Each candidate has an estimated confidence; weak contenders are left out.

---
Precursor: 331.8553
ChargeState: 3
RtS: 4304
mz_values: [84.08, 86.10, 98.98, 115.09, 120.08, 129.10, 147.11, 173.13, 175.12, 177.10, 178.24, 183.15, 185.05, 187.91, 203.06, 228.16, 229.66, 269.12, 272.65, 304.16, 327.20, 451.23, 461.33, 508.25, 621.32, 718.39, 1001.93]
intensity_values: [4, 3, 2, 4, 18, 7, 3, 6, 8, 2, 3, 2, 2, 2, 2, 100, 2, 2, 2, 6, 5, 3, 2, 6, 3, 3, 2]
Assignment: FKPLGFER
Certainty: 99%
Molecular formula: C48H72N12O11
Monoisotopic mass: 992.5444 Da
Precursor mass error: -0.3 ppm
Bond coverage: 6 of 7
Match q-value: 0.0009
Observed mass: 992.544 Da
Residues the ladder does not order: F1-K2
Labelled peaks: y1 = 175.12, y2 = 304.16, y3 = 451.23, y4 = 508.25, y5 = 621.32, y6 = 718.39, immonium K-NH3 = 84.08, immonium L/I = 86.10, immonium F = 120.08

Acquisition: Conditions of this sample: organism: Saccharomyces cerevisiae. For digestion, trypsin was used. Fragmentation = HCD.